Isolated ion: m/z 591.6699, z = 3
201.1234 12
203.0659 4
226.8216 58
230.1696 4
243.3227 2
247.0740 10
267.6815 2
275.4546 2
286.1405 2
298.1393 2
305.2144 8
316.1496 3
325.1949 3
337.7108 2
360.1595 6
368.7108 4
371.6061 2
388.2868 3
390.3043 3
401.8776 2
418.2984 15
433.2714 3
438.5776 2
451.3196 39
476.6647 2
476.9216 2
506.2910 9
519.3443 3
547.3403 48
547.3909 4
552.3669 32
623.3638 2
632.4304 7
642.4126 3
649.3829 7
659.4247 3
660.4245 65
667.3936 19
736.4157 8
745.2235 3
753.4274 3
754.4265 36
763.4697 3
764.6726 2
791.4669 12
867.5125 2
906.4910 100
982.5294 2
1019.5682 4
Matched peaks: b5 (906.4910) | b3 (660.4245) | b2 (547.3403) | y1 (451.3196) | y4 (754.4265) | y2 (552.3669) | y3 (667.3936) | b1 (418.2984) | b4 (791.4669) | IS internal (201.1234) | MD internal (247.0740) | y4-H2O (736.4157) | intact tag (305.2144) | y3-H2O (649.3829) | a3 (632.4304) | LMD internal (360.1595) | SD internal (203.0659) | y4-H2O++ (368.7108) | b6 (1019.5682) | y3-H2O++ (325.1949) | b3-H2O (642.4126) | a2 (519.3443) | a4 (763.4697) | a1 (390.3043) | DIS internal (316.1496) | y2-H2O++ (267.6815) | DIS-H2O internal (298.1393) | y6 (982.5294) | y5 (867.5125)
Top hit: [TMTpro]-LELMDISDTK[TMTpro], very strong
Formula: C65[13C]14H135N13[15N]4O25S
Monoisotopic mass: 1771.9887 Da
Precursor mass error: -0.5 ppm
Bonds covered: 9 of 9
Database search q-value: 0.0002
Protein's organism: Bdellovibrio bacteriovorus
Measured neutral mass: 1771.988 Da

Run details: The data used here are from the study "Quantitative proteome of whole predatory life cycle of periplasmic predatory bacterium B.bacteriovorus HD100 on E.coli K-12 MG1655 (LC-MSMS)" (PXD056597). Taxon: Bdellovibrio bacteriovorus HD100. The sample: strain: HD100 and K-12 MG1655; material: cell pellet; genotype: wild type; medium: Ca/HEPES buffer. Enzymatic digestion was performed using trypsin. Source instrument: Orbitrap Fusion Lumos.